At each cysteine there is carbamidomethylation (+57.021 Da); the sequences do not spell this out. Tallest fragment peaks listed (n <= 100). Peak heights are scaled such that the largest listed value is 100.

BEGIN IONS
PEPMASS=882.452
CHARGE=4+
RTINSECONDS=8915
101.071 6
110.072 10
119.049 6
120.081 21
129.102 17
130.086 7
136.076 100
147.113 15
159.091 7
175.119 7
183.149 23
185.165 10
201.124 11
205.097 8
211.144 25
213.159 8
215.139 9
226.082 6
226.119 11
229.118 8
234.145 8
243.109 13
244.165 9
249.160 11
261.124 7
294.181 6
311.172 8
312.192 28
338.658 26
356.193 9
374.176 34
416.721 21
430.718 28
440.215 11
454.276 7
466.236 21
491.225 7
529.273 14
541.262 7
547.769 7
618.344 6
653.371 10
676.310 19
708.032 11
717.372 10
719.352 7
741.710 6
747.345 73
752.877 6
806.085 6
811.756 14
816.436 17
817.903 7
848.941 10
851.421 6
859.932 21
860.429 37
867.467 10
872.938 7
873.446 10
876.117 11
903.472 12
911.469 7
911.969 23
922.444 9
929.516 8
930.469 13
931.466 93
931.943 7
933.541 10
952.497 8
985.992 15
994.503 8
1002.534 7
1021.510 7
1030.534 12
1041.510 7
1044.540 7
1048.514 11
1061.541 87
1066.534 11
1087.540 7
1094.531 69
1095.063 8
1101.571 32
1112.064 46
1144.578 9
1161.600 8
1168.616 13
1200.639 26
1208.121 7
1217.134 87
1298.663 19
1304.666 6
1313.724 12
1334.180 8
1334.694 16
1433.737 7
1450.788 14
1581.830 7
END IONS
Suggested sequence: RASVDM[Oxidation]AIAYPITPQSEVMHLVGDIYAQGHIK
Chance of being right: 99%
Other possibilities: none in contention
Mods: oxidation on M6; Monoisotopic mass: 3525.7748 Da; Intensity explained: 74%; Backbone bonds with an ion: 20 of 31; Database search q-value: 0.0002
Annotated peaks: 147.113 y1; 454.276 y4; 653.371 y6; 816.436 y7; 929.516 y8; 1044.540 y9; 1101.571 y10; 1200.639 y11; 1313.724 y12; 1450.788 y13; 1581.830 y14; 1061.541 y19^2+; 708.032 y19^3+; 1112.064 y20^2+; 741.710 y20^3+; 1168.616 y21^2+; 1217.134 y22^2+; 811.756 y22^3+; 1298.663 y23^2+; 1334.180 y24^2+; 529.273 b5; 676.310 b6; 338.658 b6^2+; 747.345 b7; 374.176 b7^2+; 860.429 b8; 430.718 b8^2+; 931.466 b9; 466.236 b9^2+; 1094.531 b10; 547.769 b10^2+; 1304.666 b12; 129.102 y1-18; 130.086 y1-17; 1208.121 y22-18^2+; 867.467 b9-64; 1030.534 b10-64; 719.352 a7; 903.472 a9; 1066.534 a10; 183.149 int. PI-28; 185.165 int. LV-28; 201.124 int. EV-28; 211.144 int. PI; 213.159 int. LV; 215.139 int. IT; 226.119 int. PQ; 229.118 int. EV; 261.124 int. YP; 294.181 int. PIT-18; 312.192 int. PIT; 541.262 int. PQSEV; 101.071 immonium Q; 110.072 immonium H; 136.076 immonium Y

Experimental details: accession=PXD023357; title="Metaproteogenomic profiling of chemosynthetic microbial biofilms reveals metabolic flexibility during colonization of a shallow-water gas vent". The sample: organism: microbial mat metagenome (Epsilon- and Gammaproteobacteria); material: filamentous microbial biofilm; setting: shallow-water marine gas vent, about 3 m depth; extract: total protein, Laemmli buffer and urea, in-gel trypsin digest; method: label-free nanoLC-MS/MS, C18, Q Exactive HF, data-dependent acquisition. Protease for the digest: trypsin.